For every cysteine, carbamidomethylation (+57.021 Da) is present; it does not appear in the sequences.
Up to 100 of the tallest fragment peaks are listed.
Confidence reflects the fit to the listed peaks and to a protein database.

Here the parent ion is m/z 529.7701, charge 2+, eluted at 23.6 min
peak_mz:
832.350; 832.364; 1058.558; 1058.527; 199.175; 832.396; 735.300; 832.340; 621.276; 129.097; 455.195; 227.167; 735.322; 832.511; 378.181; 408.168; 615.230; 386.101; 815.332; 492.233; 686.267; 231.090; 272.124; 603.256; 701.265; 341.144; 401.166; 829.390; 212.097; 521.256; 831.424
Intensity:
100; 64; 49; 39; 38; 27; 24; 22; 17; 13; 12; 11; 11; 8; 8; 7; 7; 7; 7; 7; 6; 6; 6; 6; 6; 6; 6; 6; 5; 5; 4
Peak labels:
m/z 378.181: y3
m/z 492.233: y4
m/z 621.276: y5
m/z 735.300: y6
m/z 832.364: y7
m/z 603.256: y5-H2O
m/z 815.332: y7-NH3
m/z 408.168: y7-NH3++
m/z 521.256: p-NH3++
m/z 1058.527: p
m/z 341.144: int(PNE)
Matches:
- LLPNENCAK (prob. 0.99)
Modified residues: only the fixed ones
Monoisotopic mass: 1057.5226 Da
Intensity explained: 35%
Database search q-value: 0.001
Measured neutral mass: 1057.526 Da

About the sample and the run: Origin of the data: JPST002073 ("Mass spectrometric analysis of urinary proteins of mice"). Species of origin: Mus musculus. Conditions of this sample: material: urine. The proteins were cleaved with trypsin. Analysis was carried out on TripleTOF 5600.